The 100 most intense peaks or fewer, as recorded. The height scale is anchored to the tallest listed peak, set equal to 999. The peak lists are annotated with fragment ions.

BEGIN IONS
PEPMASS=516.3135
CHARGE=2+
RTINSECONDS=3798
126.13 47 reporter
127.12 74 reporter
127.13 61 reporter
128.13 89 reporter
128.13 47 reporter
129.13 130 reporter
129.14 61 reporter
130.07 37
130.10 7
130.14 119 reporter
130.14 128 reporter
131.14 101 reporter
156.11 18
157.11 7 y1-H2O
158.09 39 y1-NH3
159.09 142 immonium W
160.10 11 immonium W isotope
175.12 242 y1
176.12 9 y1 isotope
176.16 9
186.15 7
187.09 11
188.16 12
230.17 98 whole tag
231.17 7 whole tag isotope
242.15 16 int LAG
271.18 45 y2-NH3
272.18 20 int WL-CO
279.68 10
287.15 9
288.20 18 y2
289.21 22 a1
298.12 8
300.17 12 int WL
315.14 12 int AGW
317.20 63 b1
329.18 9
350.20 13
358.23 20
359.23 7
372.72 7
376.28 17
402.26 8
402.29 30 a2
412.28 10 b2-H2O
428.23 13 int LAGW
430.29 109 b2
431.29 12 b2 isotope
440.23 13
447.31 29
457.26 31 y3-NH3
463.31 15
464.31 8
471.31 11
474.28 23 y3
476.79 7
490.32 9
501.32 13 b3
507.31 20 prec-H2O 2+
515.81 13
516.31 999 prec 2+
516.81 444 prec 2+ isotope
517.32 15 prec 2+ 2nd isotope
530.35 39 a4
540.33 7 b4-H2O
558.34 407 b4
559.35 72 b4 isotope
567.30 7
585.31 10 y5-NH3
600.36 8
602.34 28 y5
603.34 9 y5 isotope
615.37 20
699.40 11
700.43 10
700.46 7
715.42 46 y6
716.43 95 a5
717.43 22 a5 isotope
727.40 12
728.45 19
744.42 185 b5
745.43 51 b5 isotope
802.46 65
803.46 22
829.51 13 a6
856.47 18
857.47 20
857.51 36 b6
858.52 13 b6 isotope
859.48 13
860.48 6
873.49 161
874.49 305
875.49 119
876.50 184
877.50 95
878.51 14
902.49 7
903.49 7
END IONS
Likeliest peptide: [+229.1629]-SLAGWLR, confident, 99%
Mods: a TMT 6/10/11-plex tag on the N-terminus; Formula: C45[13C]4H79N12[15N]O11; Monoisotopic mass: 1030.6127 Da; Error: -0.2 ppm; Matched intensity: 75%; Backbone bonds with an ion: 6 of 6; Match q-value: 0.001; From protein: HDC06109 (HDC06109, Q6IGK2); Residues: 70-76; Species: Drosophila melanogaster; Neutral mass: 1030.612 Da

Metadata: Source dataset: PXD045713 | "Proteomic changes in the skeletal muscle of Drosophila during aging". Derived from Drosophila melanogaster. Sample details: run type: fraction series; strain: w1118; material: thorax (skeletal muscle), male; mixed conditions: age 1 week and 8 weeks; fraction: 7. Proteins were digested with trypsin. Run on Orbitrap Fusion, fragmented with HCD.